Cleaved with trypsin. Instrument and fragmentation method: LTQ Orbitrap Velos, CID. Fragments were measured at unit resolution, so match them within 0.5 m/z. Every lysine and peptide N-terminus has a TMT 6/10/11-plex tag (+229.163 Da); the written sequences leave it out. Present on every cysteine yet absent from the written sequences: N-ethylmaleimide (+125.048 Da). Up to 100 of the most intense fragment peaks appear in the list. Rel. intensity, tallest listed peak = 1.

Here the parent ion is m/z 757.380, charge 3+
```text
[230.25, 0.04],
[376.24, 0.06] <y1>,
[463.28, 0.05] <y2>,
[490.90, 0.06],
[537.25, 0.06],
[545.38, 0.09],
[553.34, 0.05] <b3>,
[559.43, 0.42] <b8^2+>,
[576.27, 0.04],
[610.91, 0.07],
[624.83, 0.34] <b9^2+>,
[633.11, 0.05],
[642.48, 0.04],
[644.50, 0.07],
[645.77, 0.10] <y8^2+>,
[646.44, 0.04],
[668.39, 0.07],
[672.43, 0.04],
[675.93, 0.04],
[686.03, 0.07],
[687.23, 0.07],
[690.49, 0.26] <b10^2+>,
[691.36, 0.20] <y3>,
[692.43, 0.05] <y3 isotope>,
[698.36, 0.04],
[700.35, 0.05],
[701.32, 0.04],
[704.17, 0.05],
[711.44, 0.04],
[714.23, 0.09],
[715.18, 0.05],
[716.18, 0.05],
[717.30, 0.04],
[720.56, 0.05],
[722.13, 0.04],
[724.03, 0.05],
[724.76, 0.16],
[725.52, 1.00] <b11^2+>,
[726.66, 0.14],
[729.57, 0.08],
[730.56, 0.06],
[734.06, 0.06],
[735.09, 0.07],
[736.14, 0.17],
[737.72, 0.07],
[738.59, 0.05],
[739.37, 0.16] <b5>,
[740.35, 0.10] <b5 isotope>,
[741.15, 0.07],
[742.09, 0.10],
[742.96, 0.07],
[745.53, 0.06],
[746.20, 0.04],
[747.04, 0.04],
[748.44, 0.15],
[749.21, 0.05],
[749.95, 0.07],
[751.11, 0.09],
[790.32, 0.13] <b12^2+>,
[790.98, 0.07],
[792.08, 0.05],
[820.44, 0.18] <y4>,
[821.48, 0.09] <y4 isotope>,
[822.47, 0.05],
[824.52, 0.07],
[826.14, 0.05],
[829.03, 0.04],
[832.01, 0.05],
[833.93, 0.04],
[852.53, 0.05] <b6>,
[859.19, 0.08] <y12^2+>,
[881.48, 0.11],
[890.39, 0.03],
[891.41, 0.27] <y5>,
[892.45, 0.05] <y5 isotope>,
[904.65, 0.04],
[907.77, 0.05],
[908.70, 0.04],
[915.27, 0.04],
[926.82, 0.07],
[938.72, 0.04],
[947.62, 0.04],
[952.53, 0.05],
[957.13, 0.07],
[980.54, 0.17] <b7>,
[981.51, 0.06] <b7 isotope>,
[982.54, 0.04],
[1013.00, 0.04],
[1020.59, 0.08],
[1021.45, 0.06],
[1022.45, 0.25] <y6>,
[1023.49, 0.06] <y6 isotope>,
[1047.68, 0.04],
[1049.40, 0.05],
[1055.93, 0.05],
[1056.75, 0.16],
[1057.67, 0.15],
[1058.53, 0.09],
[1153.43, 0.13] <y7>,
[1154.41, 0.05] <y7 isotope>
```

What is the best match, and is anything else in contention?
HSVGELQHMMAECSK (very high)

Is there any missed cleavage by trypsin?
Zero missed sites.

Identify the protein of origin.
Carnitine O-palmitoyltransferase 2, mitochondrial (Cpt2, P52825), residues 523 to 537.

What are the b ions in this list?
b3, b5, b6, b7, b8, b9, b10, b11 and b12.